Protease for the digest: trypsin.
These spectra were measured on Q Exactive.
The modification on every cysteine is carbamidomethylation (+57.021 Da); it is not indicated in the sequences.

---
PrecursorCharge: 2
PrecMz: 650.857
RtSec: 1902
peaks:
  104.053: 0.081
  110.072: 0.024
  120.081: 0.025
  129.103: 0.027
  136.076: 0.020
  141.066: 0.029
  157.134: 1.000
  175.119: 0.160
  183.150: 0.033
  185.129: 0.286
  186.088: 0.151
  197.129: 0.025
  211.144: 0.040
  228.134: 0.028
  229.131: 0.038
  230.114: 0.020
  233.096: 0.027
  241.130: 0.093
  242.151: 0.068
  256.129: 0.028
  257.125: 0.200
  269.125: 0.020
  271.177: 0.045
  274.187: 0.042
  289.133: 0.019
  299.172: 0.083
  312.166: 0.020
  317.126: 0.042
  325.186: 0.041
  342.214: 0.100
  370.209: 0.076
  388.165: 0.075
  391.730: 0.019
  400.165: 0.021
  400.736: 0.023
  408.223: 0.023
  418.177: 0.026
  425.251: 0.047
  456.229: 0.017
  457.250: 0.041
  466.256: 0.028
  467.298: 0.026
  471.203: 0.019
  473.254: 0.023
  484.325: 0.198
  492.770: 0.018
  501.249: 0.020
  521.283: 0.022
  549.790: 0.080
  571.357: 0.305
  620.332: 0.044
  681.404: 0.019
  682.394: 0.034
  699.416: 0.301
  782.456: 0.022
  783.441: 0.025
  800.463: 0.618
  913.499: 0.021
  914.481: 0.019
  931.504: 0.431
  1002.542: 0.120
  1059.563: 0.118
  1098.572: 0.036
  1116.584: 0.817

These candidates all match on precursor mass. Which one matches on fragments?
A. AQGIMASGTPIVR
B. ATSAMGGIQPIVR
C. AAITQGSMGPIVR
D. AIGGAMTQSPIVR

Candidate D.

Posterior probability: 0.99
Peak labels: a2 = 157.134 | y11 = 1116.584 | y7 = 800.463 | y8 = 931.504 | y5 = 571.357 | y6 = 699.416 | b2 = 185.129 | y4 = 484.325 | y1 = 175.119 | internal GGA = 186.088 | y9 = 1002.542 | y10 = 1059.563 | a5 = 342.214 | b4 = 299.172 | imm M = 104.053 | y11-18^2+ = 549.790 | b5 = 370.209 | b3 = 242.151 | a4 = 271.177 | y2 = 274.187 | internal GGAM = 317.126 | y8-18^2+ = 457.250 | internal PI = 211.144 | y11-18 = 1098.572 | y6-17 = 682.394 | internal PI-28 = 183.150 | y8^2+ = 466.256 | internal IGG = 228.134 | internal MT = 233.096 | y4-17 = 467.298 | y7-17 = 783.441 | a6 = 473.254 | y7^2+ = 400.736 | y7-18 = 782.456 | y10-18^2+ = 521.283 | y8-18 = 913.499 | b6 = 501.249 | internal TQ = 230.114 | y7-18^2+ = 391.730 | y8-17 = 914.481 | y6-18 = 681.404 | y9-18^2+ = 492.770